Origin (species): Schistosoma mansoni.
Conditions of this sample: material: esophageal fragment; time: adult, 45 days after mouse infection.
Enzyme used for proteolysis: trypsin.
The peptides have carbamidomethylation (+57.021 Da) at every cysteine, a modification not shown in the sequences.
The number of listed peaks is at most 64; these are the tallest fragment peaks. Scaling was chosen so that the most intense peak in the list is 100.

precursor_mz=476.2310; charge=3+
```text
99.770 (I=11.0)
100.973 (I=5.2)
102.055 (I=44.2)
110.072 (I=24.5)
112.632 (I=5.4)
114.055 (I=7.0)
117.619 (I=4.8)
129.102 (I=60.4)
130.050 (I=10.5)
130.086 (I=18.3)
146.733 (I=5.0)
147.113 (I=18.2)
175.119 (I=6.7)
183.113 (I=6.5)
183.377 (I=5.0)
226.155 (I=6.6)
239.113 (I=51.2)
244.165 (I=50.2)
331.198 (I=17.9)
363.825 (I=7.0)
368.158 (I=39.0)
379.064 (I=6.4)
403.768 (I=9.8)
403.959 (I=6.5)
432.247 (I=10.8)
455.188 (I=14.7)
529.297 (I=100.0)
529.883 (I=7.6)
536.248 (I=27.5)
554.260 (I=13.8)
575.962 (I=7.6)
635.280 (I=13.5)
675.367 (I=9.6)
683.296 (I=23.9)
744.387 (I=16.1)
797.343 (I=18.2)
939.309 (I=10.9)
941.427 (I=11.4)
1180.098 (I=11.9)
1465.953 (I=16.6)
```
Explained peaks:
| m/z | ion |
|---|---|
| 147.113 | y(1) |
| 244.165 | y(2) |
| 331.198 | y(3) |
| 432.247 | y(4) |
| 529.297 | y(5) |
| 744.387 | y(7) |
| 239.113 | b(2) |
| 368.158 | b(3) |
| 455.188 | b(4) |
| 554.260 | b(5) |
| 683.296 | b(6) |
| 797.343 | b(7) |
| 129.102 | y(1)-H2O |
| 130.086 | y(1)-NH3 |
| 226.155 | y(2)-H2O |
| 536.248 | b(5)-H2O |
| 102.055 | E immonium |
| 110.072 | H immonium |
Candidate: THESVENTPTSPK - 99%
Modifications: none
Monoisotopic mass: 1425.6736 Da
Precursor mass error: -1.7 ppm
Matched intensity: 75%
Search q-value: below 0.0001
Protein: Nucleolar protein 12 (G4VSL0)
Location: 203-215
Species: Schistosoma mansoni
Measured neutral mass: 1425.671 Da
Order not fixed by the main ion series: T1-H2